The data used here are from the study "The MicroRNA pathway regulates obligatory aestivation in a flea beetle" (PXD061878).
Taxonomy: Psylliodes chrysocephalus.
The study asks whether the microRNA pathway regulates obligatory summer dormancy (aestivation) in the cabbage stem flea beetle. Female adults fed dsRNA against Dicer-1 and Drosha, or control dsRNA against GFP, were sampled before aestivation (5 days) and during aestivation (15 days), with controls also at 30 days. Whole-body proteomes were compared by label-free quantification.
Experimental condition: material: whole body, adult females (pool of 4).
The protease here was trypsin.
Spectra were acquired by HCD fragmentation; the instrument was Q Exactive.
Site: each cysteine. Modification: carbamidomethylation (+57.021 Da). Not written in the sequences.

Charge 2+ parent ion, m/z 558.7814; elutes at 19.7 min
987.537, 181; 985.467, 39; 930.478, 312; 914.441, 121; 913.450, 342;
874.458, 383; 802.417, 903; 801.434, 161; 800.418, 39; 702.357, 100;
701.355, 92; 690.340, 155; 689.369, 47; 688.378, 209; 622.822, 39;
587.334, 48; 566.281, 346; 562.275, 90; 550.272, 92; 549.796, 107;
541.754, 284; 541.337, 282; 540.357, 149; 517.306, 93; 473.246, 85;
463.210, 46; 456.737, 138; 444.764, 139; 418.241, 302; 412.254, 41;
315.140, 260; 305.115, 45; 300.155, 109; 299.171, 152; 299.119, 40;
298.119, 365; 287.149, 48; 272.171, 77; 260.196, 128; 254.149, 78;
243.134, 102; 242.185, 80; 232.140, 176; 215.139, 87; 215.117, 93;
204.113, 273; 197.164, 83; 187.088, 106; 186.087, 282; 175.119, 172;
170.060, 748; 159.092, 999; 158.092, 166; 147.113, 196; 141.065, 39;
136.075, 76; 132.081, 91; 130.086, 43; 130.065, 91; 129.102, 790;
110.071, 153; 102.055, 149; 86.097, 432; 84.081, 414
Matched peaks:
m/z 175.119: y1+ +R
m/z 232.140: y2+ +G
m/z 418.241: y4+ +SV
m/z 517.306: y5+ +V
m/z 688.378: y7+ +GN
m/z 802.417: y8+ +N
m/z 930.478: y9+ +Q
m/z 158.092: y1-NH3+
m/z 215.117: y2-NH3+
m/z 913.450: y9-NH3+
m/z 456.737: y9-H2O++
m/z 298.119: b2-NH3+
m/z 287.149: a2+
m/z 550.272: precursor-NH3++
m/z 159.092: imm(W)
Best candidate: WQNGNVSVGR
Confidence: 0.99
Modified residues: none
Molecular formula: C47H73N17O15
Monoisotopic mass: 1115.5472 Da
Cleavages seen: 7 of 9
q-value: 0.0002
Taxon: Psylliodes chrysocephalus
Observed mass: 1115.548 Da